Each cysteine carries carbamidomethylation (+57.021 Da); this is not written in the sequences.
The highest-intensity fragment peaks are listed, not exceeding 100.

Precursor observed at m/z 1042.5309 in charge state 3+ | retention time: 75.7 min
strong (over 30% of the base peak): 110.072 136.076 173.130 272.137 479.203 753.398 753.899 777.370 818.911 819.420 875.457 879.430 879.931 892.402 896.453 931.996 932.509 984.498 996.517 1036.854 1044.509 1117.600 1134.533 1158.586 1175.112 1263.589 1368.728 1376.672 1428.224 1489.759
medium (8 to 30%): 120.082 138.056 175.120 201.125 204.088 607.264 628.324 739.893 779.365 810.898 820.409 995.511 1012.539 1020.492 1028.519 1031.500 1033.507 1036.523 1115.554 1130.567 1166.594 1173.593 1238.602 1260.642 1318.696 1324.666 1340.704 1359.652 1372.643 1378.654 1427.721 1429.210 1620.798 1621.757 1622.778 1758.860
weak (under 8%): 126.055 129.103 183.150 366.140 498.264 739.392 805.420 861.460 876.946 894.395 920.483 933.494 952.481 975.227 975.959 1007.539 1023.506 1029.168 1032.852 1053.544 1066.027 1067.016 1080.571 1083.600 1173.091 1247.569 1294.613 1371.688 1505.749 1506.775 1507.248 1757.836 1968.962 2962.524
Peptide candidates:
* RDPVALEDVYPIHMILENKDGIQGSCR [confident]
Modifications: only the fixed ones
Molecular formula: C134H217N39O43S2
Calculated monoisotopic mass: 3124.5434 Da
Precursor error: +8.8 ppm
Intensity explained: 73%
Organism: Homo sapiens
Neutral mass: 3124.571 Da
Residues whose order the peaks leave open: R1-D2, P3-E7, G21-I22, G24-C26
Fragment matches: Imm-H 110.072, Imm-Y 136.076, y1 175.120, b2 272.137, y4 479.203, b9(2+) 498.264, y5 607.264, b11(2+) 628.324, b13(2+) 753.398, b13(2+)+i 753.899, y7 777.370, y14(2+) 810.898, b14(2+) 818.911, b14(2+)+i 819.420, b15(2+) 875.457, y15(2+) 879.430, y15(2+)+i 879.931, y8 892.402, b8 896.453, b16(2+) 931.996, y17(2+) 984.498, b9 995.511, b17(2+) 996.517, y9 1020.492, prec-H2O(3+) 1036.523, prec-NH3(3+) 1036.854, b18(2+) 1053.544, y18(2+) 1066.027, y19(2+) 1115.554, b19(2+) 1117.600, y10 1134.533, b10 1158.586, b20-NH3(2+) 1166.594, y20(2+) 1173.091, b20(2+) 1175.112, b11-NH3 1238.602, y11 1263.589, y12-NH3 1359.652, b12 1368.728, y12 1376.672, y25(2+) 1427.721, y25(2+)+i 1428.224, y13 1489.759, b13 1505.749, y14 1620.798, y15 1757.836

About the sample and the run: organism=Homo sapiens. The digest was prepared with trypsin. Fragmentation | HCD.